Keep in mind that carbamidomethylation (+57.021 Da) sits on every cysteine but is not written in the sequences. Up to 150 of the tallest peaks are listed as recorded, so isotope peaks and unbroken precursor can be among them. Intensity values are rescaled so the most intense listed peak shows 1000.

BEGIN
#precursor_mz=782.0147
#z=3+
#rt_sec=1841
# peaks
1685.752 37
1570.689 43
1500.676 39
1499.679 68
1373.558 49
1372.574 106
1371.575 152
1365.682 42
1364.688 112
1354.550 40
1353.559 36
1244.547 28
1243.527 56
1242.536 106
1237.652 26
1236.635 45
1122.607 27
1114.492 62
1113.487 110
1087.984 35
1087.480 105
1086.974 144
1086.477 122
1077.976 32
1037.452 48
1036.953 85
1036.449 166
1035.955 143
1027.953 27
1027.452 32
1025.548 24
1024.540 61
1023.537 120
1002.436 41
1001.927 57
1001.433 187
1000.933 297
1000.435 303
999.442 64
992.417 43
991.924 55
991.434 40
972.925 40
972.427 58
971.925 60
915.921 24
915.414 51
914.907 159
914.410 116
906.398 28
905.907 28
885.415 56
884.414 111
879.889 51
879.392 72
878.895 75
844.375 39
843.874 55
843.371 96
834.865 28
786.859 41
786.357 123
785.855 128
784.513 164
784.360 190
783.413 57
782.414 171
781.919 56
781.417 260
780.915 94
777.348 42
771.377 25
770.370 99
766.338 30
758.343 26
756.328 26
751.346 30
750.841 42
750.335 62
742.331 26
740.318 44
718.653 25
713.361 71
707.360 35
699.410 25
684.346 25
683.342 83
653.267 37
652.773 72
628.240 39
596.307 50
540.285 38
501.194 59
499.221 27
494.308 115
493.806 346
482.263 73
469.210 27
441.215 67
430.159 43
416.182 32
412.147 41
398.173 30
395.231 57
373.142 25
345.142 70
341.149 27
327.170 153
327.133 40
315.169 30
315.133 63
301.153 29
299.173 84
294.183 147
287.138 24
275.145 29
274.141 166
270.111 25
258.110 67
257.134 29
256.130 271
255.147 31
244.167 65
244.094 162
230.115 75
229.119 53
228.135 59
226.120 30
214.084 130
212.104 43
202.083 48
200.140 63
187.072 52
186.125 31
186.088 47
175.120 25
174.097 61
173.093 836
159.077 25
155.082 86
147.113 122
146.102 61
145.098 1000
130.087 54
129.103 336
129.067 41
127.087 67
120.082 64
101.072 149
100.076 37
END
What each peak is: 101.072 internal AG-CO, 120.082 F immonium, 129.067 internal AG, 129.103 y1-H2O+, 130.087 y1-NH3+, 145.098 a2+, 146.102 a2+ M+1, 147.113 y1+, 155.082 b2-H2O+, 159.077 internal DA-CO, 173.093 b2+, 174.097 b2+ M+1, 187.072 internal DA, 200.140 internal AK, 202.083 internal NS, 212.104 internal TAG-H2O, 230.115 internal TAG, 244.094 internal EN, 256.130 b3-H2O+, 257.134 b3-H2O+ M+1, 258.110 internal DAA, 274.141 b3+, 275.145 b3+ M+1, 294.183 y2+, 301.153 internal ATAG, 315.133 internal AGDA, 315.169 internal DAK, 327.170 b4-H2O+, 345.142 internal TAGD, 395.231 y3+, 482.263 y4+, 499.221 b6-H2O+, 596.307 y5+, 683.342 y6+, 684.346 y6+ M+1, 750.335 y13++, 750.841 y13++ M+1, 751.346 y13++ M+2, 756.328 b9-H2O+, 770.370 y7+, 771.377 y7+ M+1, 777.348 y14-NH3++, 785.855 y14++, 786.357 y14++ M+1, 786.859 y14++ M+2, 834.865 y15-NH3++, 843.371 y15++, 843.874 y15++ M+1, 844.375 y15++ M+2, 878.895 y16++, 879.392 y16++ M+1, 879.889 y16++ M+2, 884.414 y8+, 885.415 y8+ M+1, 905.907 y17-NH3++, 914.410 y17++, 914.907 y17++ M+1, 915.414 y17++ M+2, 915.921 y17++ M+3, 971.925 y18++, 972.427 y18++ M+1, 972.925 y18++ M+2, 991.434 y19-H2O++, 991.924 y19-NH3++, 999.442 y9+, 1000.435 y19++, 1000.933 y19++ M+1, 1001.433 y19++ M+2, 1001.927 y19++ M+3, 1027.452 y20-NH3++, 1027.953 y20-NH3++ M+1, 1035.955 y20++, 1036.449 y20++ M+1, 1036.953 y20++ M+2, 1037.452 y20++ M+3, 1077.976 y21-NH3++, 1086.477 y21++, 1086.974 y21++ M+1, 1087.480 y21++ M+2, 1087.984 y21++ M+3, 1113.487 y10+, 1114.492 y10+ M+1, 1242.536 y11+, 1353.559 y12-H2O+, 1354.550 y12-NH3+, 1371.575 y12+, 1372.574 y12+ M+1, 1499.679 y13+, 1500.676 y13+ M+1, 1570.689 y14+, 1685.752 y15+
Peptide call: TATAGDAADAKEENDNSSNSTFK (prob. 99%)
PTMs: none
Molecular formula: C93H146N28O43
Calculated mass: 2343.0099 Da
Mass error: +5.3 ppm
Intensity explained: 71%
Protein match: Mitochondrial thiamine pyrophosphate carrier 1 (CAALFM_C304630WA, Q5ANI2)
Protein positions: 170-192
Neutral mass: 2343.022 Da

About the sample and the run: The sample was obtained from Candida albicans. Recorded for this sample: material: isolated mitochondria; extract: FASP trypsin digest. Proteins were cut into peptides with trypsin. These are HCD spectra acquired on LTQ Orbitrap Elite.